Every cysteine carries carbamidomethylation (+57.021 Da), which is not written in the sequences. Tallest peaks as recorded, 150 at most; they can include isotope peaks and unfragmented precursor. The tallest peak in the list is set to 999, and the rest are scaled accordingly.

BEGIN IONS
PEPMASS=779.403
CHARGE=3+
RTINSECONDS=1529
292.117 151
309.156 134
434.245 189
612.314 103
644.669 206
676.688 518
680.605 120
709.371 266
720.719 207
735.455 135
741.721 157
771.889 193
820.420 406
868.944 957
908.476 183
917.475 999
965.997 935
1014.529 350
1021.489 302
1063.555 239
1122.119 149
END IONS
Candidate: NPPPPPPPPPAKQGSDASAVATDK (good, 90%)
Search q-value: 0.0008
Residues whose order the peaks leave open: N1-P3, P9-Q13, G14-K24
Peak identities: 1021.49 y11, 771.89 y16^2, 820.42 y17^2, 868.94 y18^2, 917.48 y19^2, 966.00 y20^2, 1014.53 y21^2, 676.69 y21^3, 309.16 b3, 908.48 y19-H2O^2

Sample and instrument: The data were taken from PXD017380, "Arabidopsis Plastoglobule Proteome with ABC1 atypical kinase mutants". Biological source: Arabidopsis thaliana. Recorded for this sample: strain: Col-0; time: 2.5 weeks growth; medium: soil, 16 hour photoperiod. The peptides come from proteins digested with trypsin. Which instrument? Q Exactive.